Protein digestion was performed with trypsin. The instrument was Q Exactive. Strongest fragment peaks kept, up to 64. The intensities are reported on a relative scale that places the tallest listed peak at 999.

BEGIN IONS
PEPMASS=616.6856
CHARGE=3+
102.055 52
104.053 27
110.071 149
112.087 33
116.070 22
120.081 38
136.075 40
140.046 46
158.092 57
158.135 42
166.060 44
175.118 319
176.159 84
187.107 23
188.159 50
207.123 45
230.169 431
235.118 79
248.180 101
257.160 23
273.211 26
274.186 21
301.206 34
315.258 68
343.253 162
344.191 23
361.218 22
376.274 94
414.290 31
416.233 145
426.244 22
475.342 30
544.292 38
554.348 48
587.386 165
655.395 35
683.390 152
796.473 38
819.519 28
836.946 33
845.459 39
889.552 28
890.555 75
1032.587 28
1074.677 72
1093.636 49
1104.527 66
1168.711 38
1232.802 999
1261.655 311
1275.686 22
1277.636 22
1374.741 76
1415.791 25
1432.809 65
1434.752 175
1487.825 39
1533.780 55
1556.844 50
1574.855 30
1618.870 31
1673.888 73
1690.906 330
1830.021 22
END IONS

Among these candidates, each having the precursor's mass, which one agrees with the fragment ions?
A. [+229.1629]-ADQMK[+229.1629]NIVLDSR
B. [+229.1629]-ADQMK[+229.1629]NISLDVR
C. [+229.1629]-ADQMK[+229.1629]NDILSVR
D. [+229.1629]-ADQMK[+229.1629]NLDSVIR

(C)

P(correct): 0.99
What each peak is: 104.053: imm(M), 112.087: imm(R-NH3), 158.092: y1-NH3, 175.118: y1, 230.169: intact tag, 257.160: y2-NH3, 273.211: a1, 274.186: y2, 301.206: b1, 344.191: y3-NH3, 361.218: y3, 416.233: b2, 544.292: b3, 587.386: y5, 1032.587: b5, 1261.655: b7, 1374.741: b8, 1415.791: y10-NH3, 1432.809: y10, 1487.825: b9, 1556.844: b10-H2O, 1574.855: b10